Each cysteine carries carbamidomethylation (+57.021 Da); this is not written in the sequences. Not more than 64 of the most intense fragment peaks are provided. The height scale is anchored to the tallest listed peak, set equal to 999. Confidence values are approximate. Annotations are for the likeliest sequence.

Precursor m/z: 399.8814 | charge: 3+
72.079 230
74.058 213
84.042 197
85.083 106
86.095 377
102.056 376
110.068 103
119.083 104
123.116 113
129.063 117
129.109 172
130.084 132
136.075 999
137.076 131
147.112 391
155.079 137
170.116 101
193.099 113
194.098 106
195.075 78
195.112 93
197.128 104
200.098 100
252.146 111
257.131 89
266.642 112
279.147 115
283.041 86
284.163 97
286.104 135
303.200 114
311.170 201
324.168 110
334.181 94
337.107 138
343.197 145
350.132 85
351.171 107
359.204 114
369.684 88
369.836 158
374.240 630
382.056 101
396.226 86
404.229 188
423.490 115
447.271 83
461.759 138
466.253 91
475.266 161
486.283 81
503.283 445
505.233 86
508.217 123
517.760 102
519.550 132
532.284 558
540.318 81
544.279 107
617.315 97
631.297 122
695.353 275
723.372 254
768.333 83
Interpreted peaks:
147.112 → y(1) +K
303.200 → y(3) +GV
374.240 → y(4) +A
503.283 → y(5) +E
252.146 → y(5) 2+
723.372 → y(7) +GY
404.229 → b(3) +KFQ
475.266 → b(4) +A
532.284 → b(5) +G
695.353 → b(6) +Y
517.760 → b(10)-NH3 2+
447.271 → a(4)
350.132 → internal-GYE
72.079 → imm(V)
102.056 → imm(E)
136.075 → imm(Y)
Assignment: KFQAGYEAGVK, probability 99%
Mods: none
Molecular formula: C55H84N14O16
Theoretical neutral mass: 1196.6190 Da
Precursor mass error: +2.8 ppm
Share of listed intensity explained: 46%
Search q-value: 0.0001
Order not shown by the fragments: K1-Q3, G9-V10

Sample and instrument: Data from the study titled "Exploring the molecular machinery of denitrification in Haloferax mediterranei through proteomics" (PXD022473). This sample is of Haloferax mediterranei ATCC 33500 origin. The sample: strain: R-4 (ATCC 33500); material: membrane fraction (detergent micelles); genotype: wild type; treatment: anaerobic with 50 mM nitrate (denitrifying); time: 6 days anaerobic incubation; medium: 20% salt water with 0.5% yeast extract; extract: Triton X-100 solubilised membrane proteins; method: reversed-phase peptide LC, positive ESI QTOF, Auto MS/MS. Digestion protease: trypsin. Fragmentation was carried out by CID.